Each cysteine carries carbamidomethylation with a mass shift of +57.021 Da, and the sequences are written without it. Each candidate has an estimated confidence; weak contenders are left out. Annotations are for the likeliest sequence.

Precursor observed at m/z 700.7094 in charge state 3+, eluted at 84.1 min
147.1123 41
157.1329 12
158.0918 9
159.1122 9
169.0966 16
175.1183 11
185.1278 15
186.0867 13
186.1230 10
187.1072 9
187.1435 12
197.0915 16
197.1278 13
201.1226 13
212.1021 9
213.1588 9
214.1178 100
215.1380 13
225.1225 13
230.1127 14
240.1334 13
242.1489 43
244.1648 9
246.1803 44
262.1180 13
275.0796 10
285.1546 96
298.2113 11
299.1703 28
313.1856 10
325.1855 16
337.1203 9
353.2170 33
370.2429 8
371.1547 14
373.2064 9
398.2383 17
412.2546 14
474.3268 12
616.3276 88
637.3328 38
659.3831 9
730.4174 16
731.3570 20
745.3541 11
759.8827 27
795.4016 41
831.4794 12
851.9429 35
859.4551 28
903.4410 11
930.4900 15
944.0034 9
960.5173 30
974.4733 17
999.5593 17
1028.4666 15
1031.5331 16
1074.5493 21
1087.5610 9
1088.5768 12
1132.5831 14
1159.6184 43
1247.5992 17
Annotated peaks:
ion	m/z
y1+ +K	147.11
y2+ +V	246.18
y6+	616.33
y7+ +D	731.36
y8+ +K	859.46
y9+ +A	930.49
y10+ +T	1031.53
y11+ +T	1132.58
y12+ +D	1247.60
y15++ +GTL	759.88
y16++ +A	795.40
y17++ +L	851.94
y19++ +AL	944.00
b2+ +VN	214.12
b3+ +A	285.15
b4+ +L	398.24
b2-NH3+	197.09
a2+	186.12
a4+	370.24
AL-CO internal	157.13
NA-CO internal	158.09
AL internal	185.13
NA internal	186.09
TL-CO internal	187.14
TL-H2O internal	197.13
AGT-H2O internal	212.10
TL internal	215.14
AGT internal	230.11
LAG internal	242.15
ALL internal	298.21
NAL internal	299.17
DPSA internal	371.15
NALL internal	412.25
Best match: VNALLAGTLDTTAKDPSADVK
Confidence in the match: almost certain, 99%
Mods: none | Formula: C90H154N24O33 | Theoretical neutral mass: 2099.1110 Da | Precursor mass error: -2.2 ppm | Intensity explained: 65% | Bonds covered: 14 of 20 | Taxon: Sparus aurata | Residues whose order the peaks leave open: V1-N2, G7-L9, P16-D19

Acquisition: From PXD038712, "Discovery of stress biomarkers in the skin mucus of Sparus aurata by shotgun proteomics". The sample under study is from Sparus aurata. Recorded for this sample: material: skin mucus; treatment: hypoxia. Proteolytic enzyme: trypsin. Mass spectrometer used: Q Exactive.